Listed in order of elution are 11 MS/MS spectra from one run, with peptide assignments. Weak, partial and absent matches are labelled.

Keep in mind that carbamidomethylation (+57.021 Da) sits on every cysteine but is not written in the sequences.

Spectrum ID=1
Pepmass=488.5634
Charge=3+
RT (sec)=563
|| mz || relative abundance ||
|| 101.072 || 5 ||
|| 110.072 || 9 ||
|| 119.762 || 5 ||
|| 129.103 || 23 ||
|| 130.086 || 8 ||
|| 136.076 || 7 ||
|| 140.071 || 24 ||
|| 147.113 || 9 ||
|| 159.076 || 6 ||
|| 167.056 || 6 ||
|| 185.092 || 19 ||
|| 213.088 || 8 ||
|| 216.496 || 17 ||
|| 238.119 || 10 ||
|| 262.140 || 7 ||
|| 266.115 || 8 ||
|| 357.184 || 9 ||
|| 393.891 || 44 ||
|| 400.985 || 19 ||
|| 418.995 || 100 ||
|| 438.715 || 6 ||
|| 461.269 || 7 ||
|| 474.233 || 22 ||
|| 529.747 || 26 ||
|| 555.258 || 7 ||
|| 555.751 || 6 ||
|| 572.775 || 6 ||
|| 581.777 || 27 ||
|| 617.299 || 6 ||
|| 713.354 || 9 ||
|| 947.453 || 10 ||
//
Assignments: imm. Q 101.072 | imm. H 110.072 | y1-H2O+ 129.103 | y1-NH3+ 130.086 | imm. Y 136.076 | y1+ 147.113 | b2-H2O+ 213.088 | y2+ 262.140 | y6++ 357.184 | y7++ 438.715 | y4+ 461.269 | y8++ 474.233 | y9-NH3++ 529.747 | y10-H2O++ 572.775 | y10++ 581.777 | y11++ 617.299 | y6+ 713.354 | y8+ 947.453
Sequences that fit: {"ETASQAYHDAKDK": "secure, 99%"}
Elemental formula: C61H94N18O24
Precursor neutral mass: 1462.668 Da

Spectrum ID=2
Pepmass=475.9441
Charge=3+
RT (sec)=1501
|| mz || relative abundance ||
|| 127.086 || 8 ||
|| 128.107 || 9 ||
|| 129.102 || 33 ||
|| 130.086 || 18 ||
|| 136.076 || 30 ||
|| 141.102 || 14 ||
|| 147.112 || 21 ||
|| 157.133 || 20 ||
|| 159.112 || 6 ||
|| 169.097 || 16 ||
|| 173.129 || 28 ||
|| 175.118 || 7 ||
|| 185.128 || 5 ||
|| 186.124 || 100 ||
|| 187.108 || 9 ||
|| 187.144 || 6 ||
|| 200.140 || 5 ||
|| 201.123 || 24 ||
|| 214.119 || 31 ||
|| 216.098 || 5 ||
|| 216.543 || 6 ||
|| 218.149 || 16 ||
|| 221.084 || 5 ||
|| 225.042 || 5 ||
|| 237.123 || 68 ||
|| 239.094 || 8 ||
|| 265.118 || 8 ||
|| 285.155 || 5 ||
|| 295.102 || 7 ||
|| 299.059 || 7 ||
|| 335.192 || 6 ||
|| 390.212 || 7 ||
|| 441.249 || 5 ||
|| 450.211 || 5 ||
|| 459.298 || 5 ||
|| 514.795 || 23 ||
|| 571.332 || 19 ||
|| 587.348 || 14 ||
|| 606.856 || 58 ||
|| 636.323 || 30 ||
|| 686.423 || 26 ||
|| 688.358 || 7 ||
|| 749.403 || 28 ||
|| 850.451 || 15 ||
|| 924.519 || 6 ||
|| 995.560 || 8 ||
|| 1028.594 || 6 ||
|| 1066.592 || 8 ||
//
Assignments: y1-H2O+ 129.102 | y1-NH3+ 130.086 | y1+ 147.112 | internal-AI-CO 157.133 | internal-AI 185.128 | a2+ 186.124 | y2-H2O+ 200.140 | y2-NH3+ 201.123 | b2+ 214.119 | internal-GSA 216.098 | y2+ 218.149 | b3+ 285.155 | y11++ 514.795 | y12++ 571.332 | y13++ 606.856 | y8+ 688.358 | y11+ 1028.594
Sequences that fit: {"NVAIALRPGSASAAK": "probable, 90%"}
Elemental formula: C61H108N20O19
Precursor neutral mass: 1424.810 Da

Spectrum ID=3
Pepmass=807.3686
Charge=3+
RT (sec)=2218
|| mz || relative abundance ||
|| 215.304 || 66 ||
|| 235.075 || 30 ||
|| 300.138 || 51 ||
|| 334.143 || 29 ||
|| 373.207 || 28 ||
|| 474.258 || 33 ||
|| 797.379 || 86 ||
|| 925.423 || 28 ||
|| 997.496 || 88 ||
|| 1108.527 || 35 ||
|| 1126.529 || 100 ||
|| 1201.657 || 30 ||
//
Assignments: internal-SM(ox) 235.075 | b3+ 334.143 | y3+ 373.207 | y4+ 474.258 | y7+ 797.379 | y9+ 997.496 | y10-H2O+ 1108.527 | y10+ 1126.529
Sequences that fit: {"VSM(ox)VASTEGGMDIETVAHDTPEK": "uncertain, 50%", "VSMVASTEGGM(ox)DIETVAHDTPEK": "outside chance, 35%"}
Precursor neutral mass: 2419.084 Da

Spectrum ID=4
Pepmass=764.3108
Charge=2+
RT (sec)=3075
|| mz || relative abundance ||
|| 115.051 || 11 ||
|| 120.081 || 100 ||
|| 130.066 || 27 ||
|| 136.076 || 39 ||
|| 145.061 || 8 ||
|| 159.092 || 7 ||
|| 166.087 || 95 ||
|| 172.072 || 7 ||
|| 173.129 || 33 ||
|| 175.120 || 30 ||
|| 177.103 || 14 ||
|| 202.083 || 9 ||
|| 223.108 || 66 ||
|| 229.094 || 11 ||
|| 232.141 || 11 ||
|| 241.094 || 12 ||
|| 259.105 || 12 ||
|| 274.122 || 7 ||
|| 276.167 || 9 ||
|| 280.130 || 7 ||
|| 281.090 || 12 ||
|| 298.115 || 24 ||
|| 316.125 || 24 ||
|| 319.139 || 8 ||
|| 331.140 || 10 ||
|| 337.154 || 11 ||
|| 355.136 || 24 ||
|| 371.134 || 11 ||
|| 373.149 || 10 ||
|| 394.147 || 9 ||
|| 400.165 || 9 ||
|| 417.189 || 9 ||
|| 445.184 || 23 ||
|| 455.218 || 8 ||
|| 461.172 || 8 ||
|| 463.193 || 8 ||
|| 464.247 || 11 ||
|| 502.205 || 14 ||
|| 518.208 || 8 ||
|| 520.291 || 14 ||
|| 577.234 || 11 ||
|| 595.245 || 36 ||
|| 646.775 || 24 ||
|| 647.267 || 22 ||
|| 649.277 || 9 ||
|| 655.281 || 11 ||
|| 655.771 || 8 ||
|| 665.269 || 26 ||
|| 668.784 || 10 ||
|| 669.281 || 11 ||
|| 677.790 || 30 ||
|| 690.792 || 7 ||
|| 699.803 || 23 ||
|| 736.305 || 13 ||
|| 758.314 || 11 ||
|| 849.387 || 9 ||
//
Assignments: nothing assigned
Sequences that fit: unknown
Precursor neutral mass: 1526.607 Da

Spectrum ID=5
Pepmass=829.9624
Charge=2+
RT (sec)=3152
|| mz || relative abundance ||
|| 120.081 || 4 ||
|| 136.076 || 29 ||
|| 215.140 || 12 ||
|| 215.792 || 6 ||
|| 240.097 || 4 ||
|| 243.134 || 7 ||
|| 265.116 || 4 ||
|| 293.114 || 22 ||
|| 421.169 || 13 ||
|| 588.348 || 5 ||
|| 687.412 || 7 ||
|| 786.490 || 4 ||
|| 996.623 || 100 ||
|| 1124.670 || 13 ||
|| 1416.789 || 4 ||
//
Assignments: imm. Y 136.076 | a2+ 215.140 | b2+ 243.134 | internal-YE 293.114 | y5+ 588.348 | y6+ 687.412 | y7+ 786.490 | y9+ 996.623 | y10+ 1124.670 | y12+ 1416.789
Sequences that fit: {"EIYEQPIVVAQTLR": "probable, 90%"}
Elemental formula: C75H123N19O23
Precursor neutral mass: 1657.910 Da

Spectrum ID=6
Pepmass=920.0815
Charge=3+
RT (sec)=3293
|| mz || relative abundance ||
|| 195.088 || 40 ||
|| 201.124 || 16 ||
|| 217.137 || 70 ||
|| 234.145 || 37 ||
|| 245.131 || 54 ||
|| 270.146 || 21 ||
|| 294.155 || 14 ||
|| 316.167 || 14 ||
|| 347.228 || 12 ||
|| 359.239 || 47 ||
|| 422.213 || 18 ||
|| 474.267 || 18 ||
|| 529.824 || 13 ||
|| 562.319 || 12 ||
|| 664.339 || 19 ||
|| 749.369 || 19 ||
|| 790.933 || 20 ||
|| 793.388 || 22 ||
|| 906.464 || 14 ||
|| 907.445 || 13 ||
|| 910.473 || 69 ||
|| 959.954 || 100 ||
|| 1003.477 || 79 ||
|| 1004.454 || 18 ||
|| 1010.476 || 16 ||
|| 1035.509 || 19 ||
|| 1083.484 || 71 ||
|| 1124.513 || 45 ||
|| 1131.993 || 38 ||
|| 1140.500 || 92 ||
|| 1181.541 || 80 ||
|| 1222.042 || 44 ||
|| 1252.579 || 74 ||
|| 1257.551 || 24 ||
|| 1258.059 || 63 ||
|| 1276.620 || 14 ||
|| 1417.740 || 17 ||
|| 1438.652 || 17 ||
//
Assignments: a2+ 217.137 | b2+ 245.131 | b3+ 316.167 | y3+ 359.239 | y4+ 474.267 | y16++ 959.954 | y17++ 1003.477 | y18++ 1083.484 | y19-NH3++ 1131.993 | y19++ 1140.500 | y20++ 1222.042 | y21++ 1257.551 | y21++ 13C 1258.059
Sequences that fit: {"MLAYNCSPSFNWEANLDRDDIAR": "probable, 90%"}
Elemental formula: C118H176N34O39S2
Precursor neutral mass: 2757.223 Da

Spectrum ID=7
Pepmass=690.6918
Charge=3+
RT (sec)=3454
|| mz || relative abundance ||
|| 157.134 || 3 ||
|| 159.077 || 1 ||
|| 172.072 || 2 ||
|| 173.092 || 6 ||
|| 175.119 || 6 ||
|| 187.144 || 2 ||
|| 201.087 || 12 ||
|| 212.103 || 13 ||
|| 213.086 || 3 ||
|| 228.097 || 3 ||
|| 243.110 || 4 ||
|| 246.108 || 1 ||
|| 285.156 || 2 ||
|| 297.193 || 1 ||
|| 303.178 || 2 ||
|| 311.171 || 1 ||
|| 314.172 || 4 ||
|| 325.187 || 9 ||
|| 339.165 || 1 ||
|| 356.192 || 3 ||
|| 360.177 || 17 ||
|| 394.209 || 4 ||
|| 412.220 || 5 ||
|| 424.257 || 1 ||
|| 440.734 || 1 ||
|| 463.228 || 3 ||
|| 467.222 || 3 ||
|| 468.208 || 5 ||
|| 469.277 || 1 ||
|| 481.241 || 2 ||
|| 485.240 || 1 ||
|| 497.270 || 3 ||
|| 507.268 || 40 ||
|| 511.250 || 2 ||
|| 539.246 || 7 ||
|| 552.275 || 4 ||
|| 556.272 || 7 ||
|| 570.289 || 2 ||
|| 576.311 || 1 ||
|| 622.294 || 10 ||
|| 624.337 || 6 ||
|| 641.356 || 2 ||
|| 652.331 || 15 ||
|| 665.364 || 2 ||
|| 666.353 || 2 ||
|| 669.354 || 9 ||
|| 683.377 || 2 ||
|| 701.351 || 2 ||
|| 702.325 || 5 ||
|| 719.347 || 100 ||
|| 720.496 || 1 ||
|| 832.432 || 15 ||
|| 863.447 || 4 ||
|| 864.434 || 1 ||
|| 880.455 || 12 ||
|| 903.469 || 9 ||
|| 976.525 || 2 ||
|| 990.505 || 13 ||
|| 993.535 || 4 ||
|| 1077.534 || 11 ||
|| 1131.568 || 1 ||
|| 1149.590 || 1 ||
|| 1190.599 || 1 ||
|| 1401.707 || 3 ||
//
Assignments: internal-SA 159.077 | internal-GN 172.072 | a2+ 173.092 | y1+ 175.119 | b2+ 201.087 | internal-PN 212.103 | internal-PD 213.086 | internal-SSA-H2O 228.097 | internal-GNA 243.110 | internal-SSA 246.108 | internal-LGN 285.156 | y2+ 303.178 | b3+ 314.172 | internal-LPN 325.187 | internal-LGNA 356.192 | y6++ 360.177 | internal-PNLS 412.220 | b5-H2O+ 467.222 | b5-NH3+ 468.208 | b5+ 485.240 | y4+ 507.268 | b6-NH3+ 539.246 | b6+ 556.272 | internal-PNLSSA 570.289 | y5+ 622.294 | b7-NH3+ 652.331 | b7+ 669.354 | y6-NH3+ 702.325 | y6+ 719.347 | y7+ 832.432 | b9+ 880.455 | y8+ 903.469 | y9+ 990.505 | b10+ 993.535 | y10+ 1077.534 | b12-H2O+ 1149.590 | y13+ 1401.707
Sequences that fit: {"AELGNALPNLSSALPDGFQR": "secure, 99%"}
Elemental formula: C90H144N26O30
Precursor neutral mass: 2069.054 Da

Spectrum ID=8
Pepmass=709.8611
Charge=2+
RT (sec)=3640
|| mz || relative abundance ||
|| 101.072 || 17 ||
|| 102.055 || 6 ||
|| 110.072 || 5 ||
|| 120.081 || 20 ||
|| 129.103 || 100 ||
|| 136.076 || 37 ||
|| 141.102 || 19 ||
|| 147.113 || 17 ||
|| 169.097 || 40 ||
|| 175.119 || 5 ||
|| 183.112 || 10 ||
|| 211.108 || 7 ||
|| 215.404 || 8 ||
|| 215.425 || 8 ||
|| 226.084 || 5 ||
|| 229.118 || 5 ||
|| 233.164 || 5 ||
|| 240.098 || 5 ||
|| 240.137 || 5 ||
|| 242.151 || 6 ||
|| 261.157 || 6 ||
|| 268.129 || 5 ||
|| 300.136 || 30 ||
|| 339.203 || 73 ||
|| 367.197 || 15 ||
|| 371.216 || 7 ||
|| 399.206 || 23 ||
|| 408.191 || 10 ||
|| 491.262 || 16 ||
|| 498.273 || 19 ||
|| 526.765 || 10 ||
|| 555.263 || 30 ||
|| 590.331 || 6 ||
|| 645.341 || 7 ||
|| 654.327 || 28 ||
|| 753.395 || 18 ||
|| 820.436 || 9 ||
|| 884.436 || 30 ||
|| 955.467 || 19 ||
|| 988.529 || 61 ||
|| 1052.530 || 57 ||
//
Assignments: imm. Q 101.072 | imm. F 120.081 | y1-H2O+ 129.103 | y1+ 147.113 | a2+ 183.112 | b2+ 211.108 | a3+ 240.137 | y2+ 261.157 | b3+ 268.129 | internal-PAM 300.136 | a4+ 339.203 | b4+ 367.197 | internal-VPAM 399.206 | y3+ 408.191 | y4-CH4SO+ 491.262 | internal-PAMVV 498.273 | y9++ 526.765 | y4+ 555.263 | y5-CH4SO+ 590.331 | internal-PAMVVF 645.341 | y5+ 654.327 | y6+ 753.395 | y7-CH4SO+ 820.436 | y7+ 884.436 | y8+ 955.467 | y9-CH4SO+ 988.529 | y9+ 1052.530
Sequences that fit: {"(pyro)-QVGVPAMVVFM(ox)NK": "secure, 99%"}
Elemental formula: C64H103N15O17S2
Precursor neutral mass: 1417.708 Da

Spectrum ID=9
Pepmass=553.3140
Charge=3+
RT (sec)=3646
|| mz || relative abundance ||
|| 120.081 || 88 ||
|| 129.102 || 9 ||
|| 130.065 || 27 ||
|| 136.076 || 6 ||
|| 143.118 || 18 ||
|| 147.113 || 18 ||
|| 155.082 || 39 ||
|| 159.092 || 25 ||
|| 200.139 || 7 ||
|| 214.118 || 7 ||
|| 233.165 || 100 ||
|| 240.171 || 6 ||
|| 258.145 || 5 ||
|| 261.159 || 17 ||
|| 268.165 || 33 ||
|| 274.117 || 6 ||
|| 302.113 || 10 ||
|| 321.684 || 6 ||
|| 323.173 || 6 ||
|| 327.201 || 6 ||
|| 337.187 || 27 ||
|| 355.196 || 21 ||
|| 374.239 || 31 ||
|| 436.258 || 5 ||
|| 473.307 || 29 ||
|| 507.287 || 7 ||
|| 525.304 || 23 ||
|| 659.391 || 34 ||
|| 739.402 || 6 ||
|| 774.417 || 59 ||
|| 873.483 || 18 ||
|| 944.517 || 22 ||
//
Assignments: imm. F 120.081 | y1-H2O+ 129.102 | y1+ 147.113 | internal-PG 155.082 | imm. W 159.092 | internal-VN 214.118 | a2+ 233.165 | internal-GLS 258.145 | b2+ 261.159 | internal-IPG 268.165 | internal-DW-CO 274.117 | internal-DW 302.113 | y5-NH3++ 321.684 | internal-VNI 327.201 | internal-PGLS 355.196 | y3+ 374.239 | y4+ 473.307 | internal-PGLSVA 525.304 | y5+ 659.391 | y6+ 774.417 | y7+ 873.483 | y8+ 944.517
Sequences that fit: {"FIPGLSVAVDWVNIK": "secure, 99%"}
Elemental formula: C80H124N18O20
Precursor neutral mass: 1656.920 Da

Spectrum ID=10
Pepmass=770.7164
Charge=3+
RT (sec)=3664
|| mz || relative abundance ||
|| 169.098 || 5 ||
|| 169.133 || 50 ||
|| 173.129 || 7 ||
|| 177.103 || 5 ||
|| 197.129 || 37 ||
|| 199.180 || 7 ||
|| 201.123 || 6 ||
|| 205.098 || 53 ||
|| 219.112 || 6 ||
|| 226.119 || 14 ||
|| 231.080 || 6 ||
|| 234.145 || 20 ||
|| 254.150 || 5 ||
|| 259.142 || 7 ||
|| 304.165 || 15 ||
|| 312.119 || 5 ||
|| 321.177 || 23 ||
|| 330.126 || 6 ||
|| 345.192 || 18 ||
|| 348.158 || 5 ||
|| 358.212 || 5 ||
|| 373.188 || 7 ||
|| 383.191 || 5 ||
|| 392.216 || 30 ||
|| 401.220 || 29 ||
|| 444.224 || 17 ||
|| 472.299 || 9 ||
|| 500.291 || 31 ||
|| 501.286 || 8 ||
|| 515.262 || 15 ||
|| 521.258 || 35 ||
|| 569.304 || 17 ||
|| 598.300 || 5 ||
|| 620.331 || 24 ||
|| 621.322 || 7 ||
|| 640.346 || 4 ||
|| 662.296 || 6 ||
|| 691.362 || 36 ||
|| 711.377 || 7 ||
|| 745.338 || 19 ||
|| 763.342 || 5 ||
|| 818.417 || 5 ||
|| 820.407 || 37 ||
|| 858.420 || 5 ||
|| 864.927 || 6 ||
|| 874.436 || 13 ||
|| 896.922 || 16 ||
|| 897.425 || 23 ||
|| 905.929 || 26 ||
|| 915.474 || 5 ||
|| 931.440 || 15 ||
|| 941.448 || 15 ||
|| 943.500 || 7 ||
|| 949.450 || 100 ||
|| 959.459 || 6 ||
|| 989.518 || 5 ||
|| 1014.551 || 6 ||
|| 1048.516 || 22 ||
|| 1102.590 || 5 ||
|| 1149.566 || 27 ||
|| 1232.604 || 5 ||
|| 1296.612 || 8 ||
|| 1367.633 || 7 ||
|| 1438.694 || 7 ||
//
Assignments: internal-PA 169.098 | internal-VP-CO 169.133 | internal-TV-CO 173.129 | a2+ 177.103 | internal-VP 197.129 | internal-TV 201.123 | b2+ 205.098 | internal-FA 219.112 | internal-PAG 226.119 | y2+ 234.145 | internal-GVP 254.150 | b3+ 304.165 | y3+ 321.177 | internal-M(ox)TV 348.158 | internal-PAGF 373.188 | y4+ 392.216 | b4+ 401.220 | internal-PAGFA 444.224 | b5+ 500.291 | internal-PAGFAA 515.262 | y5+ 521.258 | y6+ 620.331 | y7+ 691.362 | y8+ 820.407 | y18-H2O++ 896.922 | y18-NH3++ 897.425 | y18++ 905.929 | y9-H2O+ 931.440 | b10+ 943.500 | y9+ 949.450 | b11+ 1014.551 | y10+ 1048.516 | y11+ 1149.566 | y12-CH4SO+ 1232.604 | y12+ 1296.612 | y13+ 1367.633 | y14+ 1438.694
Sequences that fit: {"FGVPVPAGFAAM(ox)TVEEAVEASSK": "secure, 99%"}
Elemental formula: C103H160N24O34S
Precursor neutral mass: 2309.127 Da

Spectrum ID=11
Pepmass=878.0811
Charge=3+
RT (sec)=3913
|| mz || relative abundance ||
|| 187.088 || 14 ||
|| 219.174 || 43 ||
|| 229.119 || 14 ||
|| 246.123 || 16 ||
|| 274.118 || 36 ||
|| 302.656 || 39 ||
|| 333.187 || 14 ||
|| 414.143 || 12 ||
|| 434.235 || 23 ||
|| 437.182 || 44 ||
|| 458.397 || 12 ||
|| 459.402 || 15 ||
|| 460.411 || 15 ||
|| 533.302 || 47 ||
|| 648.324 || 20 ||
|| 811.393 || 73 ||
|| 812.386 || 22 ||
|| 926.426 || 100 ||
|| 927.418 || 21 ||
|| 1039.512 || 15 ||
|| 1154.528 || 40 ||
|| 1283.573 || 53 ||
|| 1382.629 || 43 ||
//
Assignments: internal-VE 229.119 | a2+ 246.123 | b2+ 274.118 | y3+ 333.187 | y4+ 434.235 | b3+ 437.182 | y5+ 533.302 | y6+ 648.324 | y7+ 811.393 | y8+ 926.426 | y9+ 1039.512 | y10+ 1154.528 | y11+ 1283.573 | y12+ 1382.629
Sequences that fit: {"SWYVGIEGGGMIVEDIDYDVTGTR": "secure, 99%"}
Elemental formula: C116H174N28O40S
Precursor neutral mass: 2631.221 Da

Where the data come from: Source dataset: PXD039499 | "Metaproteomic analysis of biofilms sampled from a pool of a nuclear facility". Recorded for this sample: organism: biofilm bacterial community (Sphingomonas, Caulobacter, Acidovorax); material: biofilm scraped from pool wall; setting: storage pool for radioactive materials in a nuclear facility. Protease for the digest: trypsin. These spectra were measured on Q Exactive HF.